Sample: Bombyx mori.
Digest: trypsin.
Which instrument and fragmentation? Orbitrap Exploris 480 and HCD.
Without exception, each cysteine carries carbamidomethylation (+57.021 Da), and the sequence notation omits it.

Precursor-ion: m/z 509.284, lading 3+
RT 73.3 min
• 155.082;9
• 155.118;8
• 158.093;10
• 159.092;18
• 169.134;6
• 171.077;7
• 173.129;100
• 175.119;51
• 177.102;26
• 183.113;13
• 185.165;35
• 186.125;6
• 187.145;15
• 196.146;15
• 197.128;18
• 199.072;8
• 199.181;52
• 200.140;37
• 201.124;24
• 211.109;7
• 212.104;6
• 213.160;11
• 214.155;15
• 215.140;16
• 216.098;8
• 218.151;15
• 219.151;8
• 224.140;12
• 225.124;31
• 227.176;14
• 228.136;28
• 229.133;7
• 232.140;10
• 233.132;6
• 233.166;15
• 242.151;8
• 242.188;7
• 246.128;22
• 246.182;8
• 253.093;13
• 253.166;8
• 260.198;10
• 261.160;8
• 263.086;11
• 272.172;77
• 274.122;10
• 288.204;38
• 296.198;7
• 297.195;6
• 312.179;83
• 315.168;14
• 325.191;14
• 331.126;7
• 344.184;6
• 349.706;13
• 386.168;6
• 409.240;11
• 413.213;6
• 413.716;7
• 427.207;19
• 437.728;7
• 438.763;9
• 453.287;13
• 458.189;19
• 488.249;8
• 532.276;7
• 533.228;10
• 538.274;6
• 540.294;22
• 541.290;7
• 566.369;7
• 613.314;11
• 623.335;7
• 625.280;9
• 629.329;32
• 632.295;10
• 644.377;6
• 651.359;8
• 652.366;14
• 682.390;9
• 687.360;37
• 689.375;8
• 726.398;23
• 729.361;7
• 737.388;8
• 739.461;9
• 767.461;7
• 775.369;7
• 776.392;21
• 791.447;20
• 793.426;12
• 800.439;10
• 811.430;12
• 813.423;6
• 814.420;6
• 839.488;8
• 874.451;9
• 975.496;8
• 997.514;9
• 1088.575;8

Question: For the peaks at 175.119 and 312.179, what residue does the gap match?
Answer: It works out to 137.060, which fits histidine (H) (residue mass 137.059).

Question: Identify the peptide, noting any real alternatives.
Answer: CLKPGGLLFIDHR (prob. 99%)

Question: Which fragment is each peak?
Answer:
- 158.093: y1-NH3
- 175.119: y1
- 212.104: int. PGG
- 228.136: int. GGL
- 246.128: a2
- 274.122: b2
- 312.179: y2
- 344.184: y5²⁺
- 427.207: y3
- 538.274: b5-H2O
- 540.294: y4
- 613.314: b6
- 687.360: y5
- 726.398: b7
- 800.439: y6
- 839.488: b8

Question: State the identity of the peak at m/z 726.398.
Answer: That peak, m/z 726.398, is b7: the first 7 residues (CLKPGGL), charge 1+.

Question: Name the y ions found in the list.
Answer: y1, y2, y3, y4, y5 and y6.

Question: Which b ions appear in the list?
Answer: b2, b6, b7 and b8.